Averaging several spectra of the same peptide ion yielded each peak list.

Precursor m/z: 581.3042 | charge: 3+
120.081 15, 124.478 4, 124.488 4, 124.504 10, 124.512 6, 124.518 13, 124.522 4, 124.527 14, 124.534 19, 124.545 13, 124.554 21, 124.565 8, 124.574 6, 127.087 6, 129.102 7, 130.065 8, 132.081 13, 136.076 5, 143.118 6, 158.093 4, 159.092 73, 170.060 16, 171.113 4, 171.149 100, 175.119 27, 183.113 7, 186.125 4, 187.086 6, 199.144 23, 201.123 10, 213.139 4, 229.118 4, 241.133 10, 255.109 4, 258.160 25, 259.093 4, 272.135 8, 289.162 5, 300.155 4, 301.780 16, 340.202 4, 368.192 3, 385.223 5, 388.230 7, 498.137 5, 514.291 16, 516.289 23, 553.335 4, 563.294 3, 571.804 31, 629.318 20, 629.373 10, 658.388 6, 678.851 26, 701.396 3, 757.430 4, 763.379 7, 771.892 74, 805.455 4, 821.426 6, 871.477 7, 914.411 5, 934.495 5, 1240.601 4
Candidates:
* VVWVDDR(cit)NQIQVNR: firm, 99%
Formula: C75H120N24O24
Monoisotopic mass: 1740.8907 Da
Matched intensity: 38%
Bond coverage: 9 of 13
Matched peaks:
120.081 15 <?>, 124.478 4 <?>, 124.488 4 <?>, 124.504 10 <?>, 124.512 6 <?>, 124.518 13 <?>, 124.522 4 <?>, 124.527 14 <?>, 124.534 19 <?>, 124.545 13 <?>, 124.554 21 <?>, 124.565 8 <?>, 124.574 6 <?>, 127.087 6 <?>, 129.102 7 <?>, 130.065 8 <?>, 132.081 13 <?>, 136.076 5 <?>, 143.118 6 <?>, 158.093 4 <y1-NH3>, 159.092 73 <imm W>, 170.060 16 <?>, 171.113 4 <?>, 171.149 100 <a2>, 175.119 27 <y1>, 183.113 7 <?>, 186.125 4 <?>, 187.086 6 <?>, 199.144 23 <b2>, 201.123 10 <?>, 213.139 4 <?>, 229.118 4 <?>, 241.133 10 <?>, 255.109 4 <?>, 258.160 25 <?>, 259.093 4 <?>, 272.135 8 <y2-NH3>, 289.162 5 <y2>, 300.155 4 <?>, 301.780 16 <?>, 340.202 4 <?>, 368.192 3 <?>, 385.223 5 <b3>, 388.230 7 <y3>, 498.137 5 <?>, 514.291 16 <?>, 516.289 23 <y4>, 553.335 4 <?>, 563.294 3 <y9-H2O++>, 571.804 31 <?>, 629.318 20 <?>, 629.373 10 <y5>, 658.388 6 <?>, 678.851 26 <?>, 701.396 3 <?>, 757.430 4 <y6>, 763.379 7 <y12-H2O++>, 771.892 74 <?>, 805.455 4 <?>, 821.426 6 <?>, 871.477 7 <y7>, 914.411 5 <?>, 934.495 5 <?>, 1240.601 4 <y10-H2O>

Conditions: Source species: Escherichia coli. Fragment ions were generated by HCD.